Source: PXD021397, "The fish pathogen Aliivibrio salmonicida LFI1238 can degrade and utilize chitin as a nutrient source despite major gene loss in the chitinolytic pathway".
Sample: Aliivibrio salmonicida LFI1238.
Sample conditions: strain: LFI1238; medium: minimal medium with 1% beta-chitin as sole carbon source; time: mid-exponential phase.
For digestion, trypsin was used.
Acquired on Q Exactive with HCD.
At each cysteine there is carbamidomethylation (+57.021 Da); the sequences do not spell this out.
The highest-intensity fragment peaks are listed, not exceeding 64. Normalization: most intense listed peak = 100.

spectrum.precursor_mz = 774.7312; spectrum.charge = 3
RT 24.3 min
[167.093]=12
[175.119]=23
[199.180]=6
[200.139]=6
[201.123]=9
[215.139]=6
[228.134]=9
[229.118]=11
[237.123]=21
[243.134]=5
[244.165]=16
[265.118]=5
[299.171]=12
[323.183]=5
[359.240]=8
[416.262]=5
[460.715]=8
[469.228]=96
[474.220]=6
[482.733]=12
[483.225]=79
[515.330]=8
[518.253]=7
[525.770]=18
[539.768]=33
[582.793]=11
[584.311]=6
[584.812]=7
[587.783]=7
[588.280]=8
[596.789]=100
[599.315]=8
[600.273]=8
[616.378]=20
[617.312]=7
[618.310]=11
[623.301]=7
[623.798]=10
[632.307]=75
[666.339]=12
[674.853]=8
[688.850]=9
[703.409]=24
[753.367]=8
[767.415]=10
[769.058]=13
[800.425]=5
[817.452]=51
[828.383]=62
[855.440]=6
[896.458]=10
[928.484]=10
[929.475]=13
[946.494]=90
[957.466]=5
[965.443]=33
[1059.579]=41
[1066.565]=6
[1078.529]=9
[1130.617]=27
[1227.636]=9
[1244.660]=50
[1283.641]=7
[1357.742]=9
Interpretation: VEVRDNDHLNAIENSGTVALR (99%)
Mods: none; Calculated mass: 2321.1724 Da; Precursor mass error: -0.3 ppm; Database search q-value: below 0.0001; Taxon: Aliivibrio salmonicida; Precursor neutral mass: 2321.172 Da; Order not shown by the fragments: V1-E2, V3-D5, N6-D7, G16-V18, A19-L20
Fragment assignments: 175.12 y1; 200.14 int(LN-CO); 201.12 a2; 215.14 int(IE-CO); 228.13 int(LN); 229.12 b2; 243.13 int(IE); 299.17 int(LNA); 359.24 y3; 474.22 b8-H2O++; 483.23 b8++; 539.77 b9++; 587.78 b10-H2O++; 588.28 b10-NH3++; 596.79 b10++; 599.32 b5; 616.38 y6; 623.30 b11-H2O++; 623.80 b11-NH3++; 632.31 b11++; 688.85 b12++; 703.41 y7; 753.37 b13++; 769.06 precursor-NH3+++; 800.43 y8-NH3; 817.45 y8; 828.38 b7; 928.48 y9-H2O; 929.48 y9-NH3; 946.49 y9; 965.44 b8; 1059.58 y10; 1078.53 b9; 1130.62 y11; 1227.64 y12-NH3; 1244.66 y12; 1357.74 y13